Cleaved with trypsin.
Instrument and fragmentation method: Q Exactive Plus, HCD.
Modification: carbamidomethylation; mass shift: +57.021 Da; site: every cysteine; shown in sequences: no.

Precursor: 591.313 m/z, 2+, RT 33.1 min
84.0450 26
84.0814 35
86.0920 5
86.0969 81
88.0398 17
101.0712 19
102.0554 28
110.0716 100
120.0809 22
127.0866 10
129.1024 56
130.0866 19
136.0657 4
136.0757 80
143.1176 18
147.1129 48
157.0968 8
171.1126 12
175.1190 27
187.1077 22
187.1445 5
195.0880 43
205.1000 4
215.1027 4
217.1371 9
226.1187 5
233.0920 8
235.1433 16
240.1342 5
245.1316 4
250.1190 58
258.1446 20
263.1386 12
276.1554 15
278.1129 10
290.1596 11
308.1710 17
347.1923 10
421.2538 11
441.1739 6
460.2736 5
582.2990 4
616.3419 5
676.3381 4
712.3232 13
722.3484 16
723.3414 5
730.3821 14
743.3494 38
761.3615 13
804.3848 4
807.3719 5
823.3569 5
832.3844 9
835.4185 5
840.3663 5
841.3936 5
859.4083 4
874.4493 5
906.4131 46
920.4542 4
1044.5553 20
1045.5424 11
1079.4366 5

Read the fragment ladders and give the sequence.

Precursor: m/z 591.313; charge: 2+; neutral mass: 1180.611 Da.

y series from the C-terminal end, starting value H2O + H+ (19.018):
y1 147.1129: +128.0951 = K
y2 276.1554: +129.0425 = E
y3 347.1923: +71.0369 = A
y4 460.2736: +113.0813 = L/I
y(n) 761.3615: +301.0879 = maybe D + W; order not shown
y(n) 874.4493: +113.0878 = L/I
y(n) 1044.5553: +170.1060 = maybe A + V, or G + L/I; order not shown
The whole peptide (MH+) lies 137.06 above the last y ion, matching H

b series (read from the N-terminus; start 1.007, a proton):
b2 195.0880: +194.0807 = maybe G + H; order not shown
b3 308.1710: +113.0830 = L/I
b4 421.2538: +113.0828 = L/I
b(n) 722.3484: +301.0946 = maybe D + W; order not shown
b(n) 835.4185: +113.0701 = L/I
From the last b ion up to MH+ less water: 328.19 = a stretch of undetermined residues

Between the cleavages of b 195.0880 and y 1044.5553, by the precursor mass: 57.02 = G

Reading, N- to C-terminus: HGLL[301.0946]LAEK (unresolved stretches are given as masses). Any L could be I.

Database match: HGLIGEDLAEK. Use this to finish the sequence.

The gap of 301.0946 is GED, calculated 301.091.
The whole peptide comes to 1180.609 Da, against 1180.611 measured.

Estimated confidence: almost certain
Explained peaks: 84.0450 imm. E-H2O; 84.0814 imm. K-NH3; 86.0969 imm. L/I; 88.0398 imm. D; 102.0554 imm. E; 110.0716 imm. H; 129.1024 y1-H2O; 130.0866 y1-NH3; 143.1176 GL-CO internal; 147.1129 y1; 171.1126 GL internal; 195.0880 b2; 258.1446 y2-H2O; 276.1554 y2; 290.1596 b3-H2O; 308.1710 b3; 347.1923 y3; 421.2538 b4; 460.2736 y4; 582.2990 precursor-H2O^2+; 722.3484 b7; 743.3494 y7-H2O; 761.3615 y7; 835.4185 b8; 874.4493 y8; 1044.5553 y10